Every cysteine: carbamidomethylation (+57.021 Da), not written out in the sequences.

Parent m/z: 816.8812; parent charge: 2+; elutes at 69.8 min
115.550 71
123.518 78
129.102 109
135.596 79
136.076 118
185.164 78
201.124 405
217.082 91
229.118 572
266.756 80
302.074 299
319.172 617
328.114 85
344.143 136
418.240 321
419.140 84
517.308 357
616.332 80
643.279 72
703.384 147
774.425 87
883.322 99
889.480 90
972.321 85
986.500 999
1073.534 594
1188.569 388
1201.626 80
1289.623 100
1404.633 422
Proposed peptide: VEDTDSPDAWVVSGR
Assignment confidence: high, 99%
Not ruled out: -
Mods: none
Elemental formula: C69H105N19O27
Calculated monoisotopic mass: 1631.7427 Da
Matched intensity: 78%
Bond coverage: 10 of 14
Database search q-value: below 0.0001
Organism: Liquorilactobacillus hordei
Fragment ions:
mz,ion
319.172,y3
418.240,y4
517.308,y5
703.384,y6
774.425,y7
986.500,y9
1073.534,y10
1188.569,y11
1289.623,y12
1404.633,y13
229.118,b2
344.143,b3
201.124,a2
217.082,DT internal
419.140,DTDS internal

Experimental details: The sample: organism: Liquorilactobacillus hordei; strain: TMW 1.1822; material: whole culture cells; treatment: none (single culture); time: 10 hour; medium: water kefir medium. The protein sample was treated with trypsin for digestion. MS/MS on Q Exactive HF, fragmentation by HCD.